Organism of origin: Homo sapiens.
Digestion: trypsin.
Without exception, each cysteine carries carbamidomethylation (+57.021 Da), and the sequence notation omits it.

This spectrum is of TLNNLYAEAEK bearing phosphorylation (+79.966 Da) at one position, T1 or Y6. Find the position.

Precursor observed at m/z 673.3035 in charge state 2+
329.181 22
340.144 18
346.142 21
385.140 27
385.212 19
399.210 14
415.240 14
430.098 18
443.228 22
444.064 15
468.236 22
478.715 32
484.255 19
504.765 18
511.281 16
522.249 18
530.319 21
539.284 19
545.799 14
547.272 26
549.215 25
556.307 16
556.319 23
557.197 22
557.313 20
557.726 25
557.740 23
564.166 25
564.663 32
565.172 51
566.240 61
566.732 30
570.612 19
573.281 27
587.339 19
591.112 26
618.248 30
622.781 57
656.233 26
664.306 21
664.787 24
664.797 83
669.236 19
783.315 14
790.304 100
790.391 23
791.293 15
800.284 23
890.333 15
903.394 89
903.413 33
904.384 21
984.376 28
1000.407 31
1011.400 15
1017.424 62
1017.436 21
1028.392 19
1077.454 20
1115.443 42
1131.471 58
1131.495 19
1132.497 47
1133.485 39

Supporting ion data: y6 at 790.304, y7 at 903.394 and y8 at 1017.424. Fit: Y6, not T1. The modification is assigned to Y6: TLNNLY[+79.9663]AEAEK.

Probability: 99%
Fragment matches: y5 547.272; y6 +Y[+79.9663] 790.304; y7 +L 903.394; y8 +N 1017.424; y9 +N 1131.471; y9 2+ 566.240; y10 2+ +L 622.781; b3 +TLN 329.181; b4 +N 443.228; b5 +L 556.307; y8-NH3 1000.407; y9-NH3 2+ 557.726; b5-NH3 539.284; precursor-H2O 2+ 664.306; precursor-NH3 2+ 664.797; LY[+79.9663]AE internal 557.197